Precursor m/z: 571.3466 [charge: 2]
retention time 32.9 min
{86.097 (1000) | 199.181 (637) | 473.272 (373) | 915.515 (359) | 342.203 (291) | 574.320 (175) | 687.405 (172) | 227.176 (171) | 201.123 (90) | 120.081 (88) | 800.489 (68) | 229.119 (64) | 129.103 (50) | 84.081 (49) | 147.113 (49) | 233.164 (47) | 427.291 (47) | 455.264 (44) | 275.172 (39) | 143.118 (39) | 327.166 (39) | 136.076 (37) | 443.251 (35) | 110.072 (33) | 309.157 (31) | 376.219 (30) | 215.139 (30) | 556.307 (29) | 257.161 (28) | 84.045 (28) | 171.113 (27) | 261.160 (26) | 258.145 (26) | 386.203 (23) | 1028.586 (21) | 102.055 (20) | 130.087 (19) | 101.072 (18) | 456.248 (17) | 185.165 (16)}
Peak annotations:
ion	m/z
y1+	147.113
y2+	275.172
y3+	376.219
y4+	473.272
y5+	574.320
y6+	687.405
y7+	800.489
y8+	915.515
b2+	227.176
b3+	342.203
y1-H2O+	129.103
y1-NH3+	130.087
y2-H2O+	257.161
y2-NH3+	258.145
y4-H2O+	455.264
y4-NH3+	456.248
y5-H2O+	556.307
a2+	199.181
int ID-CO	201.123
int IT	215.139
int ID	229.119
int PTQ-H2O	309.157
int PTQ	327.166
int DIIT	443.251
Imm-Q-NH3	84.045
Imm-K-NH3	84.081
Imm-L/I	86.097
Imm-Q	101.072
Candidate sequences:
  LIDIITPTQK: 0.99
Mods: none
Elemental formula: C52H92N12O16
Calculated mass: 1140.6754 Da
Precursor mass error: +2.8 ppm
Matched intensity: 90%
Backbone bonds with an ion: 8 of 9
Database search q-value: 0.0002
Source protein: Small ribosomal subunit protein uS10 (rpsJ, B0MGT6)
Taxon: Anaerostipes caccae
Order not shown by the fragments: none

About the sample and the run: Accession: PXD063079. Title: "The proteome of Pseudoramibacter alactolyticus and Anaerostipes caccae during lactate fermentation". The study's record names Anaerostipes caccae and Pseudoramibacter alactolyticus. The sample: material: cells; time: mid-exponential phase. The protein sample was treated with trypsin for digestion. Which instrument and fragmentation? Q Exactive and HCD.